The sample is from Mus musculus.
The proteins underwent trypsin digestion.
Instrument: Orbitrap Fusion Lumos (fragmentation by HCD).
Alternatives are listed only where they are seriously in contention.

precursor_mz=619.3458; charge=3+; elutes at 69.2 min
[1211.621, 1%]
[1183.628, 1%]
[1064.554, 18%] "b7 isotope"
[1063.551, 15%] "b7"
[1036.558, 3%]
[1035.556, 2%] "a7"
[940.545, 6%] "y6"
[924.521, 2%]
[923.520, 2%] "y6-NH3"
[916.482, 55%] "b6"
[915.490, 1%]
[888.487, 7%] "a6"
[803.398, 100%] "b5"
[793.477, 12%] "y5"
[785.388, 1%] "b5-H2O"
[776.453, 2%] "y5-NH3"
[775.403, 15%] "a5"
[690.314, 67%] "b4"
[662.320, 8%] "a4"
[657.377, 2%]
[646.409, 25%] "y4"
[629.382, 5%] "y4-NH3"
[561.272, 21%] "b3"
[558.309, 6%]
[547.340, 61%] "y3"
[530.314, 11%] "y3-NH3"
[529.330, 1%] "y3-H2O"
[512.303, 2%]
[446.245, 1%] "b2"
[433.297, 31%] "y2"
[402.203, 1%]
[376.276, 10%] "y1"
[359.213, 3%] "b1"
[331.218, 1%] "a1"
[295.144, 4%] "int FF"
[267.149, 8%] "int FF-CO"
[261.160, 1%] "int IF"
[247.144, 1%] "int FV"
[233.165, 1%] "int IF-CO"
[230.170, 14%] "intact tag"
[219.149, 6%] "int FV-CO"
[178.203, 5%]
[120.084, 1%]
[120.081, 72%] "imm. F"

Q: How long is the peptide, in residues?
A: Length: 12 residues.

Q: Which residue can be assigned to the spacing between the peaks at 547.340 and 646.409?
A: A residue mass of 99.068, that of valine (V), matches the observed gap of 99.069.

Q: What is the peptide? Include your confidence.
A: (tmt)-ESDELIFFVNGK(tmt) (firm, 99%)

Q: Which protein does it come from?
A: Aldehyde oxidase 3 (Aox3, G3X982), residues 6 to 17; number of other genes with the same peptide: 2.

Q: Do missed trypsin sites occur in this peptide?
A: None were missed.

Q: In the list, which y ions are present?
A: y1, y2, y3, y4, y5 and y6.